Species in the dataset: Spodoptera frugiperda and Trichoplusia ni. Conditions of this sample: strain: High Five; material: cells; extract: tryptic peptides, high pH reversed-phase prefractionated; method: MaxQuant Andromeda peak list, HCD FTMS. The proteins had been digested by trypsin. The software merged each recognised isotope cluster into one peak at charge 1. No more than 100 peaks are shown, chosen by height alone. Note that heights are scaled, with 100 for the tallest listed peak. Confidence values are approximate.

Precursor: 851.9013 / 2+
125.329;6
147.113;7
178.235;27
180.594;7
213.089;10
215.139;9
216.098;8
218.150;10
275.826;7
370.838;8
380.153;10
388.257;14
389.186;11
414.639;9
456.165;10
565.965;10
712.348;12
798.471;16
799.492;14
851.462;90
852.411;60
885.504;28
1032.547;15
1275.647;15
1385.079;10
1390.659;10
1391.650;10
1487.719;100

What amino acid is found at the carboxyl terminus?
K, that is, lysine.

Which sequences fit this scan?
TNPDGGEM[+15.9949]SPLAEGLAK (prob. 99%)

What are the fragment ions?
y1 147.113
int(PD) 213.089
b2 216.098
y2 218.150
y4 388.257
y8 798.471
y9 885.504
y10 1032.547
y13 1275.647
y14 1390.659
y15 1487.719

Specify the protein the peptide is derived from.
Tetratricopeptide repeat protein 4-like (LOC113494185, A0A7E5VIU9, Trichoplusia ni), residues 63 to 79.

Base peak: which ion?
You are looking at y15 at m/z 1487.719, which corresponds to the last 15 residues (PDGGEMSPLAEGLAK), charge 1+.